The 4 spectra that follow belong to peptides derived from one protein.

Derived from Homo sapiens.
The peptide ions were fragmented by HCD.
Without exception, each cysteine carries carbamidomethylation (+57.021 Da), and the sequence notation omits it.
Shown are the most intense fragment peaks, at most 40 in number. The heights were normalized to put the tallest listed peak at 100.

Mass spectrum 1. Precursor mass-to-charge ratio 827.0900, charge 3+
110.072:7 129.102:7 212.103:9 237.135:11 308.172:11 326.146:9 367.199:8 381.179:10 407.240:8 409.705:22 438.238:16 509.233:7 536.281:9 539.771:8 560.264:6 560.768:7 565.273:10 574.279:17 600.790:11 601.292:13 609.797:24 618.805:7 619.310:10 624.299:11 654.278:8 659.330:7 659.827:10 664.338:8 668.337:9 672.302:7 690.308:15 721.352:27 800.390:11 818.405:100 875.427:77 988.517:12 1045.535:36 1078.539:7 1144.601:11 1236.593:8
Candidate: VHAVEQGGTQASAVVGLGPPGEAGYK
Confidence: 0.99
Lower-ranked matches: none
Annotated peaks: 110.072 = imm H, 129.102 = y1-H2O, 237.135 = b2, 308.172 = b3, 367.199 = y3, 381.179 = b8-NH3++, 407.240 = b4, 409.705 = y8++, 438.238 = y4, 509.233 = int(PPGEAG), 536.281 = b5, 539.771 = b11++, 574.279 = b12-H2O++, 609.797 = b13-H2O++, 618.805 = b13++, 619.310 = b13++ iso1, 624.299 = y6, 659.330 = b14-H2O++, 659.827 = b14-NH3++, 664.338 = b6, 668.337 = b14++, 800.390 = y8-H2O, 818.405 = y8, 875.427 = y9, 988.517 = y10, 1045.535 = y11, 1078.539 = b11, 1144.601 = y12, 1236.593 = b13

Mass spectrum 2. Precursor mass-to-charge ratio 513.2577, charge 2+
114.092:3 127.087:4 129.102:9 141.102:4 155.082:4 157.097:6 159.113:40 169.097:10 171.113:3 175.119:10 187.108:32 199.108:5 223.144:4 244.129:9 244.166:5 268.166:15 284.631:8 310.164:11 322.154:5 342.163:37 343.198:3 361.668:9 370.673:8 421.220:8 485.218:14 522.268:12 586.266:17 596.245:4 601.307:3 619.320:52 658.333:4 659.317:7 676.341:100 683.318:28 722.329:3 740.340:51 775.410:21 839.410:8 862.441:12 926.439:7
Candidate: VSVGPTYM[Oxidation]R
Confidence: 0.99
Lower-ranked matches: none
Annotated peaks: 127.087 = int(GP-CO), 129.102 = int(VG-CO), 155.082 = int(GP), 157.097 = int(VG), 159.113 = a2, 169.097 = b2-H2O, 171.113 = int(PT-CO), 175.119 = y1, 187.108 = b2, 199.108 = int(PT), 244.129 = int(SVG), 268.166 = b3-H2O, 284.631 = y4-H2O++, 310.164 = y5-CH4SO++, 322.154 = y2, 342.163 = y5++, 343.198 = b4, 361.668 = y6-H2O++, 370.673 = y6++, 421.220 = y3-CH4SO, 485.218 = y3, 522.268 = y4-CH4SO, 586.266 = y4, 619.320 = y5-CH4SO, 676.341 = y6-CH4SO, 683.318 = y5, 722.329 = y6-H2O, 740.340 = y6, 775.410 = y7-CH4SO, 839.410 = y7, 862.441 = y8-CH4SO, 926.439 = y8

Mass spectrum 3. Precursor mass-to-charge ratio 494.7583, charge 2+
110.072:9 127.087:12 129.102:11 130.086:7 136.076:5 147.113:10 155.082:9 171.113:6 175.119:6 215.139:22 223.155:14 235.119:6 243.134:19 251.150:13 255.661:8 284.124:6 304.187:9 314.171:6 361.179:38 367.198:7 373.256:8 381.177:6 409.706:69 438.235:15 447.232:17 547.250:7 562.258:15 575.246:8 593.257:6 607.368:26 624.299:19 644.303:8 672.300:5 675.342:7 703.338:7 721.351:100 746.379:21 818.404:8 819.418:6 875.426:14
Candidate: LGPPGEAGYK
Confidence: 0.99
Lower-ranked matches: none
Annotated peaks: 127.087 = int(GP-CO), 129.102 = y1-H2O, 130.086 = y1-NH3, 136.076 = imm Y, 147.113 = y1, 155.082 = int(GP), 171.113 = b2, 284.124 = int(PGE), 361.179 = y7++, 367.198 = y3, 381.177 = int(PPGE), 409.706 = y8++, 438.235 = y4, 575.246 = int(PGEAGY), 624.299 = y6, 703.338 = y7-H2O, 721.351 = y7, 818.404 = y8, 875.426 = y9

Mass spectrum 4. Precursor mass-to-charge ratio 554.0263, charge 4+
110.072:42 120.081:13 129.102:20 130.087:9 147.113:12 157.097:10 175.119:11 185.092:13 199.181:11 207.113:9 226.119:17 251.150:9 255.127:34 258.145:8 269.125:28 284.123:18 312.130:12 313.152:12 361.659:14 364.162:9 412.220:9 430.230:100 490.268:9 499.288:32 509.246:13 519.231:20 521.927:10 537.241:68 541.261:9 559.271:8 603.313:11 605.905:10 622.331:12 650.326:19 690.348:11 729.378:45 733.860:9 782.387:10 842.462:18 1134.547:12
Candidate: PQSSHLPSSSPEHLGLEPGEK
Confidence: 0.99
Lower-ranked matches: none
Annotated peaks: 110.072 = imm H, 129.102 = y1-H2O, 130.087 = y1-NH3, 147.113 = y1, 157.097 = int(PS-CO), 185.092 = int(PS), 226.119 = b2, 251.150 = int(HL), 258.145 = y2-H2O, 269.125 = b5++, 284.123 = int(EPG), 312.130 = int(SSH), 313.152 = b3, 364.162 = int(PEH), 412.220 = y4-H2O, 430.230 = y4, 490.268 = y9++, 509.246 = a5, 519.231 = b5-H2O, 521.927 = y15+++, 537.241 = b5, 541.261 = y5-H2O, 559.271 = y5, 603.313 = y11++, 622.331 = a6, 650.326 = b6, 690.348 = y13++, 729.378 = y7, 733.860 = y14++, 782.387 = y15++, 842.462 = y8

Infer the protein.
Interleukin-4 receptor subunit alpha (IL4R, P24394).

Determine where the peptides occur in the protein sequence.
VHAVEQGGTQASAVVGLGPPGEAGYK (579-604), LGPPGEAGYK (595-604), PQSSHLPSSSPEHLGLEPGEK (665-685), VSVGPTYMR (815-823).

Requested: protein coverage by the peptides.
7% coverage, from 56 of 825 residues.